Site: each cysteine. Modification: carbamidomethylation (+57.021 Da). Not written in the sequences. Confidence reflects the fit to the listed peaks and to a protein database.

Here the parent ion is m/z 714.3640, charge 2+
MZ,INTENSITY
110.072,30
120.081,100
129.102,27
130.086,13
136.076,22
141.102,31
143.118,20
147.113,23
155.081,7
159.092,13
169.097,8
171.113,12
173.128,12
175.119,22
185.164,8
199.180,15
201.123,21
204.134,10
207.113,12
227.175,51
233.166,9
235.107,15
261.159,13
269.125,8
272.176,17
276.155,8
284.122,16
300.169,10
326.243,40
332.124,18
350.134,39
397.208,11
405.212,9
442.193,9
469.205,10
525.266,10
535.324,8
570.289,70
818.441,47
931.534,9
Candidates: {"FSDFLPADLQFK": 0.99}
Modified residues: none; Chemical formula: C69H98N14O19; Calculated mass: 1426.7133 Da; Explained intensity: 43%; Measured neutral mass: 1426.713 Da; Stretches of unproven order: F1-S2, P6-D8, L9-F11
Explained peaks: immonium F = 120.08, y7 = 818.44, b3 = 350.13, y1-H2O = 129.10, y1 = 147.11, b3-H2O = 332.12, internal-PAD = 284.12, b2 = 235.11, y1-NH3 = 130.09, a2 = 207.11, internal-LPAD = 397.21, internal-PADLQ = 525.27, y8 = 931.53, y3-NH3 = 405.21, y4 = 535.32

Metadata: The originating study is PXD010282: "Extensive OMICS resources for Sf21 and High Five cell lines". Organisms in this study: Spodoptera frugiperda and Trichoplusia ni. Sample conditions: strain: Sf21; material: cells; extract: tryptic peptides, high pH reversed-phase prefractionated; method: MaxQuant Andromeda peak list, HCD FTMS. The sample was digested using trypsin. Peaks come from MaxQuant's processed lists, in which most multiply charged fragments are given as 1+.